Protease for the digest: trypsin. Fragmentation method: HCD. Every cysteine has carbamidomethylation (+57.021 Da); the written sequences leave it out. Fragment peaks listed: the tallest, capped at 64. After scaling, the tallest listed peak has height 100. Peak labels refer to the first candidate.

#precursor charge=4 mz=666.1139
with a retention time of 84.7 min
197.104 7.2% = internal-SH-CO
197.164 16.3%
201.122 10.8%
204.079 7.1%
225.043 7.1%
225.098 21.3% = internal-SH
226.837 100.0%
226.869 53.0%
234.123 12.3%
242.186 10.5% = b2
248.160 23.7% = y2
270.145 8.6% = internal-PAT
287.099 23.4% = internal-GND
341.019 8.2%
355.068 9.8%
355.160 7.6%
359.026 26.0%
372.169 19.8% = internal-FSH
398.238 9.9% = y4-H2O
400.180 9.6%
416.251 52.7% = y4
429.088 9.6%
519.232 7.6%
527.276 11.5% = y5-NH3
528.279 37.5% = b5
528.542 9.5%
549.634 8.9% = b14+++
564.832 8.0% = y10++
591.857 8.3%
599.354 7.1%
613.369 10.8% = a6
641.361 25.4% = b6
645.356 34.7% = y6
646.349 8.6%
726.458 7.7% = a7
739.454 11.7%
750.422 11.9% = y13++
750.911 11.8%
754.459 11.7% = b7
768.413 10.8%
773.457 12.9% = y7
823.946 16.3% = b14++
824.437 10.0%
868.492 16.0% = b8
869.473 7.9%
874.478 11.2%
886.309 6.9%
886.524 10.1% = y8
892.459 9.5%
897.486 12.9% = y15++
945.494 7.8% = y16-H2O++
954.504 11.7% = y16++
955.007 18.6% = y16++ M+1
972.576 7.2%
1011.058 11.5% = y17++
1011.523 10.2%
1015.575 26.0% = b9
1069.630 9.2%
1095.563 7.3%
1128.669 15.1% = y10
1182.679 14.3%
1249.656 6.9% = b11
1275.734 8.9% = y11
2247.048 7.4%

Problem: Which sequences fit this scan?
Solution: KIGNDLLNFFSHFIELKTQPATK
Certainty: 99%

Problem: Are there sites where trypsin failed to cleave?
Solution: 2: after K1 and K17.

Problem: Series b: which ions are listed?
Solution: b2, b5, b6, b7, b8, b9, b11 and b14.

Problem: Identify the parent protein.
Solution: Apolipoprotein A-II (APOA2, A0A9L0R4P3), residues 62 to 84.

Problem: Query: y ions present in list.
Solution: y2, y4, y6, y7, y8, y10, y11, y13, y15, y16 and y17.